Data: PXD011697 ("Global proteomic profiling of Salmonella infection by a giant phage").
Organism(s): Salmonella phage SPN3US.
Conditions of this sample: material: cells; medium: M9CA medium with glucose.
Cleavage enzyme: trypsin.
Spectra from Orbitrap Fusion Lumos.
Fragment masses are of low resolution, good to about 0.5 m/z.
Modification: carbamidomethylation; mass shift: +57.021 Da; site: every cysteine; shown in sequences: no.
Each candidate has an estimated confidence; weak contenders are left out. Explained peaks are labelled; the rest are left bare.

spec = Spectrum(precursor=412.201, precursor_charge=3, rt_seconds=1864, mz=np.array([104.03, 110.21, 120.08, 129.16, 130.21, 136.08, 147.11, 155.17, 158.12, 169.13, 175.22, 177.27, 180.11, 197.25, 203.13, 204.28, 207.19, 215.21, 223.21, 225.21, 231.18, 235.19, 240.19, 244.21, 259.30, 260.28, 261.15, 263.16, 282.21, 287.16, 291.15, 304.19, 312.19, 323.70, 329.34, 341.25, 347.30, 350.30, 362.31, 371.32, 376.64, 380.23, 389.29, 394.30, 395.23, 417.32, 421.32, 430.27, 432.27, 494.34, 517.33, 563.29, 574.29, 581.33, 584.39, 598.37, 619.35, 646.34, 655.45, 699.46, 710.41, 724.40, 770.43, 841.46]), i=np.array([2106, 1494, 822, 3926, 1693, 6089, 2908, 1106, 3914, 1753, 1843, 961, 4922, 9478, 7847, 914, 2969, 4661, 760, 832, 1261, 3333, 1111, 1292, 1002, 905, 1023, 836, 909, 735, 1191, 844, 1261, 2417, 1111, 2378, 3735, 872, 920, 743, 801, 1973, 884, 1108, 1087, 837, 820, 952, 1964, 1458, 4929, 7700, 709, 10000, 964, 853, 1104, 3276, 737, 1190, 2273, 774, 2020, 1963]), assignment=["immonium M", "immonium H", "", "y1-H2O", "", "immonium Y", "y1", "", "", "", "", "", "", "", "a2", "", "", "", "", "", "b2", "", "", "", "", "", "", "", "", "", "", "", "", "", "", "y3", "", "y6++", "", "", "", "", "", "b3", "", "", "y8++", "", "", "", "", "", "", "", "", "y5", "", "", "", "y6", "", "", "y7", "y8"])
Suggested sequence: MVYAATQEHGK (99%)
Mods: none | Chemical formula: C53H83N15O17S | Matched intensity: 26% | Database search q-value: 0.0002 | Measured neutral mass: 1233.581 Da